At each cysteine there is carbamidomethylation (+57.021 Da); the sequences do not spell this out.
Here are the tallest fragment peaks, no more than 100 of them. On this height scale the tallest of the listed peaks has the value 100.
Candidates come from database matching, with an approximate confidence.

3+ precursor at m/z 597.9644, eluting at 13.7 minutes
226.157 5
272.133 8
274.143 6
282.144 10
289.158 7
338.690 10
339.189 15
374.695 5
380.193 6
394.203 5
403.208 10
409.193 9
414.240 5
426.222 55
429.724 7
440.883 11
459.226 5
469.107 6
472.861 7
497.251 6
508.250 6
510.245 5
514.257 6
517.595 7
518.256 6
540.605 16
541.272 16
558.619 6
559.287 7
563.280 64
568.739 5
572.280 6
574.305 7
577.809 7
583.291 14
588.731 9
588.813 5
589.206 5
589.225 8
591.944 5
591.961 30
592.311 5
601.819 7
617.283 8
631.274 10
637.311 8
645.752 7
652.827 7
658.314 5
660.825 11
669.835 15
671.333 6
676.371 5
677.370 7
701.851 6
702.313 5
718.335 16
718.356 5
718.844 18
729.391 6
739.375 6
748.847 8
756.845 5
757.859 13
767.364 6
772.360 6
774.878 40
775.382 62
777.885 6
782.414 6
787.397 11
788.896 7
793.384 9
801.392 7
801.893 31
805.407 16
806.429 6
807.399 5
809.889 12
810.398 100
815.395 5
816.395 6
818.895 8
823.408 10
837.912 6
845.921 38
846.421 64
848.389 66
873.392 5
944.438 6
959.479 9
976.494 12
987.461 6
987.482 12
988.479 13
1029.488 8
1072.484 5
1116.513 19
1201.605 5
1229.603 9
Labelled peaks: y13++ = 810.398 | y14++ iso1 = 846.421 | y4 = 563.280 | y12++ iso1 = 775.382 | y3 = 426.222 | y12++ = 774.878 | y14++ = 845.921 | y13-NH3++ = 801.893 | precursor-H2O+++ = 591.961 | b10 = 1116.513 | y11++ = 718.335 | y13+++ = 540.605 | y6 = 805.407 | b9 iso1 = 988.479 | b9 = 987.482 | y6-H2O = 787.397 | y10++ = 660.825 | y6++ = 403.208 | y4++ = 282.144 | y5++ = 338.690 | b11 = 1229.603 | a9 = 959.479 | y3-NH3 = 409.193 | y2-NH3 = 272.133 | b8++ = 429.724 | y13-H2O++ = 801.392 | y2 = 289.158 | y8++ = 518.256 | b7-H2O = 739.375 | int. ELH = 380.193 | y6-H2O++ = 394.203 | a11 = 1201.605 | y5 = 676.371
Possible sequences:
* TAALDRETEELHHNR 0.99
Calculated monoisotopic mass: 1790.8660 Da; Precursor mass error: +3.0 ppm; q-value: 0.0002

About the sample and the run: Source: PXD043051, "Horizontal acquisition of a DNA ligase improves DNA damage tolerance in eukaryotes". The sample material stems from Adineta vaga. Experimental condition: material: whole animal soluble protein extract. Digested with trypsin. The measurements were made on timsTOF Pro.